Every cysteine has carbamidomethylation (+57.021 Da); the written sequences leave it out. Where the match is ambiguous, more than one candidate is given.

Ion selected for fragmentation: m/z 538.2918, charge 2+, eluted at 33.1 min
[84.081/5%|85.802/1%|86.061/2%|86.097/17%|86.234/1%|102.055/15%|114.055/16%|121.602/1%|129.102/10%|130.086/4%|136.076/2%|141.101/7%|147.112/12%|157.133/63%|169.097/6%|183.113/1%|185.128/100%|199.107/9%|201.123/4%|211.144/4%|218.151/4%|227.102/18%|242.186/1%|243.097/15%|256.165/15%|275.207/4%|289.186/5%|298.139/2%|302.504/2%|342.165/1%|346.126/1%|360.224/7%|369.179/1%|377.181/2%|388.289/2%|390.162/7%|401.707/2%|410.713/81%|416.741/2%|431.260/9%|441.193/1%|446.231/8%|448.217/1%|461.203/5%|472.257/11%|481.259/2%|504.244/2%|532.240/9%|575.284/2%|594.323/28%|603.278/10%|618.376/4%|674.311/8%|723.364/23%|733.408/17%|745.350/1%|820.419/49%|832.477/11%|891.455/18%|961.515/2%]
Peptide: ALAPEYAAAAK
Certainty: 99%
Also possible: none in contention
Mods: none; Formula: C49H78N12O15; Precursor mass error: -1.8 ppm; Bonds covered: 9 of 10; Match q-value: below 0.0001; From protein: Protein disulfide-isomerase (100121753, A0A7M7G6G1); Residues the ladder does not order: A1-L2
Matched peaks: 84.081 [immonium K-NH3], 86.097 [immonium L/I], 102.055 [immonium E], 129.102 [y1-H2O], 130.086 [y1-NH3], 136.076 [immonium Y], 141.101 [int AP-CO], 147.112 [y1], 157.133 [a2], 169.097 [int AP], 185.128 [b2], 199.107 [int PE-CO], 201.123 [y2-NH3], 218.151 [y2], 227.102 [int PE], 256.165 [b3], 289.186 [y3], 298.139 [int APE], 360.224 [y4], 377.181 [int YAAA], 390.162 [int PEY], 401.707 [y8-H2O^2], 410.713 [y8^2], 431.260 [y5], 446.231 [y9^2], 461.203 [int APEY], 532.240 [int PEYAA], 594.323 [y6], 603.278 [int PEYAAA], 723.364 [y7], 820.419 [y8], 891.455 [y9]

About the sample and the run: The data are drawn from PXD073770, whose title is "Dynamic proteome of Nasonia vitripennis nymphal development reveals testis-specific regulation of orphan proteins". This one is from Nasonia vitripennis. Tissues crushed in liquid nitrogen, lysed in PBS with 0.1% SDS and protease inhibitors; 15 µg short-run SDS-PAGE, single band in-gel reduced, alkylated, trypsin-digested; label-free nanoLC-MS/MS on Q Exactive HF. Digested with trypsin. The data come from Q Exactive HF.